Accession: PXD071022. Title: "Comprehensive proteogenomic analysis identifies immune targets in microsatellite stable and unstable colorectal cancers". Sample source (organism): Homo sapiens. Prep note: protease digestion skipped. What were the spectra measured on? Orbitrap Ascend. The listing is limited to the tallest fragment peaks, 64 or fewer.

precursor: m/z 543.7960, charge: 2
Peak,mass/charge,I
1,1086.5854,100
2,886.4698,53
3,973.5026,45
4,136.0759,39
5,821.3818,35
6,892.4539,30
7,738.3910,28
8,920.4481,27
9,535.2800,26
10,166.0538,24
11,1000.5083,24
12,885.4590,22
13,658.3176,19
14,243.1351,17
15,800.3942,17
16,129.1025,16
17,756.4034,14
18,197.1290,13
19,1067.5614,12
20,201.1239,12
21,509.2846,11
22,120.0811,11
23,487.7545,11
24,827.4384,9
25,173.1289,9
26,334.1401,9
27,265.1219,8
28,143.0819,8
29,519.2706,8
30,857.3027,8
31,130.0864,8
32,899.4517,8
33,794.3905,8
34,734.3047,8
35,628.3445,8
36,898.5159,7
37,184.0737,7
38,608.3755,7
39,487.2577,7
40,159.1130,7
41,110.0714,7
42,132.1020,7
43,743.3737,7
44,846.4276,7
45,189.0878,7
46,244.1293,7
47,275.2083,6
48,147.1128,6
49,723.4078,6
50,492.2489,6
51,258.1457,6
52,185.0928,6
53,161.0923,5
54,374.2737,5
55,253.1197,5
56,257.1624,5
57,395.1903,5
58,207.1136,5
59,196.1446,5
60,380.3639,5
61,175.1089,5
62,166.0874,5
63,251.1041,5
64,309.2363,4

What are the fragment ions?
129.1025 (y1-H2O), 130.0864 (y1-NH3), 136.0759 (imm(Y)), 147.1128 (y1), 173.1289 (a2), 201.1239 (b2), 275.2083 (y2), 374.2737 (y3), 487.2577 (y8²⁺), 535.2800 (prec-NH3²⁺), 608.3755 (y5), 723.4078 (y6), 886.4698 (y7), 973.5026 (y8), 1086.5854 (prec)

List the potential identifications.
LSYDYAVKK
Est. probability: 99%